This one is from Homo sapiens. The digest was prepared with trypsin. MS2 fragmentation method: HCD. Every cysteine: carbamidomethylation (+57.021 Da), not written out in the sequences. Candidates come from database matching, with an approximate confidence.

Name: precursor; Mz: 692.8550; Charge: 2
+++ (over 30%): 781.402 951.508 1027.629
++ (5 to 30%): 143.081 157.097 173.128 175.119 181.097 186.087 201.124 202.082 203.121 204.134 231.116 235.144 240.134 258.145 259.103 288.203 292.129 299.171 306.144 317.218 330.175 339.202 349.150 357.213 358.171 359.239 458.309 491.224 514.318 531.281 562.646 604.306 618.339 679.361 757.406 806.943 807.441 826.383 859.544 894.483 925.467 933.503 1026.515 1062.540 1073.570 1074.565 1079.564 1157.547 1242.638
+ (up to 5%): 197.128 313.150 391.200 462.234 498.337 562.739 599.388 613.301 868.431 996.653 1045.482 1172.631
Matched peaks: b1+ (143.081) | y1+ (175.119) | internal QG (186.087) | y2+ (288.203) | internal YQ (292.129) | internal QGL (299.171) | b2+ (306.144) | internal YQG (349.150) | y3+ (359.239) | y6++ (391.200) | y4+ (458.309) | internal YQGL (462.234) | b4+ (491.224) | b5+ (604.306) | y10-NH3++ (613.301) | y5+ (618.339) | y6+ (781.402) | y7+ (894.483) | y8+ (951.508) | y9-NH3+ (1062.540) | y9+ (1079.564) | y10+ (1242.638)
Top hit: [+43.0058]-VYQGLYCVAIR (confidence 99%)
Precursor mass error: -1.1 ppm; Share of listed intensity explained: 49%; Backbone bonds with an ion: 10 of 10; Taxon: Homo sapiens; Neutral mass: 1383.695 Da; Residues the ladder does not order: none